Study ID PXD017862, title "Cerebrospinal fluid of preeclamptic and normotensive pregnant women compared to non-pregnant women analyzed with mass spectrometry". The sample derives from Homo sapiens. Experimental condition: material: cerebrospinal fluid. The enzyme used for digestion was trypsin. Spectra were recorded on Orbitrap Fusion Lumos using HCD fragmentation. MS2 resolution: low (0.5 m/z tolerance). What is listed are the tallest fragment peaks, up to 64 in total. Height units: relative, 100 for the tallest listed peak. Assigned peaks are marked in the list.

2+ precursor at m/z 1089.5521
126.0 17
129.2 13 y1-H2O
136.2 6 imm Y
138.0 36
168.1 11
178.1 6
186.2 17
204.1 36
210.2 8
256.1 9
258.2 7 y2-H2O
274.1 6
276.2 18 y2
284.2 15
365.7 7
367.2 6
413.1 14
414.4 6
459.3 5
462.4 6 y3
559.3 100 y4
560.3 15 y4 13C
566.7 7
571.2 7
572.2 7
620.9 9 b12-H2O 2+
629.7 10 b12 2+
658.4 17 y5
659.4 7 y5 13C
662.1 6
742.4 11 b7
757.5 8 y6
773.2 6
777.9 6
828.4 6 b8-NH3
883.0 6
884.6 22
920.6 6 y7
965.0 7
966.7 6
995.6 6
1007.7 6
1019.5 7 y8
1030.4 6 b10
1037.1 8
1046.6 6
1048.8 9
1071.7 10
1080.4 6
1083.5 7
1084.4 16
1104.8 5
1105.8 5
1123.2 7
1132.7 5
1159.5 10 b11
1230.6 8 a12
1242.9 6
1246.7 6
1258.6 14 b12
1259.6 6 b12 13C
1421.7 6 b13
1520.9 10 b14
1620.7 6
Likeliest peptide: KLGQSLDCNAEVYVVPWEK
Confidence: 99%
Could also be: none found
Formula: C98H152N24O30S; Calculated mass: 2177.0827 Da; Explained intensity: 44%; Bonds covered: 9 of 18; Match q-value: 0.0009; Taxon: Homo sapiens; Precursor neutral mass: 2177.090 Da; Order not fixed by the main ion series: K1-D7, C8-A10, E18-K19